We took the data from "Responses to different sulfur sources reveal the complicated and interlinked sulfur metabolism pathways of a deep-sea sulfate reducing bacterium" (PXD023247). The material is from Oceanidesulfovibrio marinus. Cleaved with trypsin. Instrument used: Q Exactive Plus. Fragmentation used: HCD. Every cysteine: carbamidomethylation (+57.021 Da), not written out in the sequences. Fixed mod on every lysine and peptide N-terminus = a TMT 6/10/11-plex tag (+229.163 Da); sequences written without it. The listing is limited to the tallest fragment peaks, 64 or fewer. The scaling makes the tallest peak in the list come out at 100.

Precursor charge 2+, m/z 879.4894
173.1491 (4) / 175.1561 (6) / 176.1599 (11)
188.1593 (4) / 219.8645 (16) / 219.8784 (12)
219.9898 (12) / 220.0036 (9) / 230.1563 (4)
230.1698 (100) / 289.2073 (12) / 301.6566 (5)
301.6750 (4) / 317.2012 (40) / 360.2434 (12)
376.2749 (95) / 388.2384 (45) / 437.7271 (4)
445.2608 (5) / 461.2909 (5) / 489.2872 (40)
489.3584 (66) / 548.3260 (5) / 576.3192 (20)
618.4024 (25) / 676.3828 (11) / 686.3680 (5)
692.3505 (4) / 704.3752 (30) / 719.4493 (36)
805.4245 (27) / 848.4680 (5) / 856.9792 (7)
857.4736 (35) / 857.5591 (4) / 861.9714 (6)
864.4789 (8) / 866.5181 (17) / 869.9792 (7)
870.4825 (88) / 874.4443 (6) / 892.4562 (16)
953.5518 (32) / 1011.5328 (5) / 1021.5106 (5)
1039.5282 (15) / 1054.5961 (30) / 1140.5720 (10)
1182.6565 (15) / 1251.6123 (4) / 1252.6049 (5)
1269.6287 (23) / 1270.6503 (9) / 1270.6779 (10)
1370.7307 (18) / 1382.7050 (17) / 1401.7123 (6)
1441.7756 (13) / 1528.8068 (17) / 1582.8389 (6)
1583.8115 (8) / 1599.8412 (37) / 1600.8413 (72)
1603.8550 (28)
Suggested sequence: SATSQTSFTELK
Assignment confidence: secure
Modifications: only the fixed ones
Molecular formula: C71[13C]8H130N16[15N]2O26
Precursor mass error: +1.7 ppm
Intensity explained: 69%
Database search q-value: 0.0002
Measured neutral mass: 1756.964 Da
Assigned peaks: 230.1698 (intact tag), 289.2073 (a1), 317.2012 (b1), 360.2434 (a2), 376.2749 (y1), 388.2384 (b2), 461.2909 (a3), 489.2872 (b3), 489.3584 (y2), 548.3260 (a4), 576.3192 (b4), 618.4024 (y3), 676.3828 (a5), 686.3680 (b5-18), 704.3752 (b5), 719.4493 (y4), 805.4245 (b6), 866.5181 (y5), 870.4825 (p-18^2+), 874.4443 (b7-18), 892.4562 (b7), 953.5518 (y6), 1011.5328 (a8), 1021.5106 (b8-18), 1039.5282 (b8), 1054.5961 (y7), 1140.5720 (b9), 1182.6565 (y8), 1251.6123 (b10-18), 1252.6049 (b10-18 iso1), 1370.7307 (y10), 1382.7050 (b11), 1441.7756 (y11)